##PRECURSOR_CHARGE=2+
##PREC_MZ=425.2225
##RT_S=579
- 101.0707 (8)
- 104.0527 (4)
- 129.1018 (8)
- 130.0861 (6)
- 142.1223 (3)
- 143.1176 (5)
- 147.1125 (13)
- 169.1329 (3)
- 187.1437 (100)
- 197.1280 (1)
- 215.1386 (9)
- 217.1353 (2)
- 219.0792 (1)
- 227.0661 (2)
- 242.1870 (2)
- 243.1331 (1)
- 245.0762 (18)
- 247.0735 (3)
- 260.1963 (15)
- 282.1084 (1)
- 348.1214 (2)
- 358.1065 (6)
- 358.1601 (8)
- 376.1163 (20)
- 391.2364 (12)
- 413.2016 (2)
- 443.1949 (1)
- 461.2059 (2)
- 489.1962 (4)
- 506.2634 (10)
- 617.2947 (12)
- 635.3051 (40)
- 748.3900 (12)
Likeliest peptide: TLEDMLK
Estimated confidence: secure, 99%
Other candidates: none in contention
PTMs: none; Elemental formula: C36H64N8O13S; Monoisotopic mass: 848.4314 Da; Precursor error: -1.1 ppm; Share of listed intensity explained: 90%; Bonds covered: 6 of 6; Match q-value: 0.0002
Identified fragments:
* 104.0527 = Imm-M
* 129.1018 = y1-H2O
* 130.0861 = y1-NH3
* 147.1125 = y1
* 187.1437 = a2
* 197.1280 = b2-H2O
* 215.1386 = b2
* 219.0792 = DM-CO internal
* 227.0661 = ED-H2O internal
* 242.1870 = y2-H2O
* 243.1331 = LE internal
* 245.0762 = ED internal
* 247.0735 = DM internal
* 260.1963 = y2
* 358.1065 = EDM-H2O internal
* 358.1601 = LED internal
* 376.1163 = EDM internal
* 391.2364 = y3
* 506.2634 = y4
* 617.2947 = y5-H2O
* 635.3051 = y5
* 748.3900 = y6

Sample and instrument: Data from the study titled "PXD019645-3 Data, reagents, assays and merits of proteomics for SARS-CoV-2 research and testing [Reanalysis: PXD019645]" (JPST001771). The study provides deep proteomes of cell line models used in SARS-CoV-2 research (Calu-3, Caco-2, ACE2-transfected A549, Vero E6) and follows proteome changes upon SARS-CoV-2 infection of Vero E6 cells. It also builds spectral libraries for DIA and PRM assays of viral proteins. Sample conditions: material: cells. Proteins were cut into peptides with trypsin. Instrument | Orbitrap Fusion Lumos.